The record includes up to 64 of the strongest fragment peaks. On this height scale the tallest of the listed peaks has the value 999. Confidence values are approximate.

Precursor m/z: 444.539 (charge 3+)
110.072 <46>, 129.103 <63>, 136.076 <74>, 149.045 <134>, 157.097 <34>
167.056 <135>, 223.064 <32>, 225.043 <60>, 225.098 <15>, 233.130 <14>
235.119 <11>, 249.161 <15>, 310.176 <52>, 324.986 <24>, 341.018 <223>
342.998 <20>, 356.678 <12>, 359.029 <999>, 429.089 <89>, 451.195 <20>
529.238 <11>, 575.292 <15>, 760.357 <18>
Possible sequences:
* SPYSHPHTDYK, 0.60
Fragment ions:
110.072 → imm(H)
129.103 → y(1)-H2O
136.076 → imm(Y)
157.097 → a(2)
310.176 → y(2)
760.357 → y(6)

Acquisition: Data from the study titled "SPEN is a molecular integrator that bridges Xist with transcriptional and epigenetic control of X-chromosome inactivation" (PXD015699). The biological source of the sample is Mus musculus. Sample conditions: material: nuclear extract; extract: GFP-trap immunoprecipitate. Peptides were produced with trypsin as the protease. The instrument in this experiment was Q Exactive HF-X; ions were fragmented by HCD.